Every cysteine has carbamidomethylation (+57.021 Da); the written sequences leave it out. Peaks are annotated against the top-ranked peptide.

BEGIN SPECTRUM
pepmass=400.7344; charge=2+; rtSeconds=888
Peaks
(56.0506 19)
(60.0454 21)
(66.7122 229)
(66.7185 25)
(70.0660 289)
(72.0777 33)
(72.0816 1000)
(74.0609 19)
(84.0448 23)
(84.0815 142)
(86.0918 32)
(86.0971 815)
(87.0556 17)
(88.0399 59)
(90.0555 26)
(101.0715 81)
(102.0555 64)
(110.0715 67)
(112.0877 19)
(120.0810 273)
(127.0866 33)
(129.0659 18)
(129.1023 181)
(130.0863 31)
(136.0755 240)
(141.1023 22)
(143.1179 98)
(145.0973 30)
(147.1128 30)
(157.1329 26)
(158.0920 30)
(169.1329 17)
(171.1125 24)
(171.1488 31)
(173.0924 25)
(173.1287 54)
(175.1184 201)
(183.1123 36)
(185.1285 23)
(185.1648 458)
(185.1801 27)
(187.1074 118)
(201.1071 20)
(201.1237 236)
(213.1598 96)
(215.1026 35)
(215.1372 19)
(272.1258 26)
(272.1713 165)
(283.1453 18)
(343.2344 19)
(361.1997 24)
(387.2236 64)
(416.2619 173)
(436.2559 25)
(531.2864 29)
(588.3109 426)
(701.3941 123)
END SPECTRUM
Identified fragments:
| m/z | ion |
|---|---|
| 175.12 | y1 |
| 416.26 | y4 |
| 531.29 | y5 |
| 588.31 | y6 |
| 701.39 | y7 |
| 213.16 | b2 |
| 158.09 | y1-NH3 |
| 185.16 | a2 |
| 143.12 | int. LG-CO |
| 171.11 | int. LG |
| 187.11 | int. DV-CO |
| 215.10 | int. DV |
| 272.13 | int. GDV |
| 72.08 | immonium V |
| 86.10 | immonium L/I |
| 88.04 | immonium D |
| 112.09 | immonium R-NH3 |
Proposed sequence: VLGDVAAR
Probability: 99%
Other possibilities: none
Formula: C34H61N11O11
Calculated mass: 799.4552 Da
Share of listed intensity explained: 57%
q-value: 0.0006
From protein: Cobalt-zinc-cadmium resistance protein (MXAN_0985, Q1DDM7)
Measured neutral mass: 799.454 Da

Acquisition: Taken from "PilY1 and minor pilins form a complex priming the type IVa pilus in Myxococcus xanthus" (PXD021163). The origin of the sample is Myxococcus xanthus DK 1622. Experimental condition: strain: DK1622 derivative. The digestion used trypsin. Instrument | Q Exactive.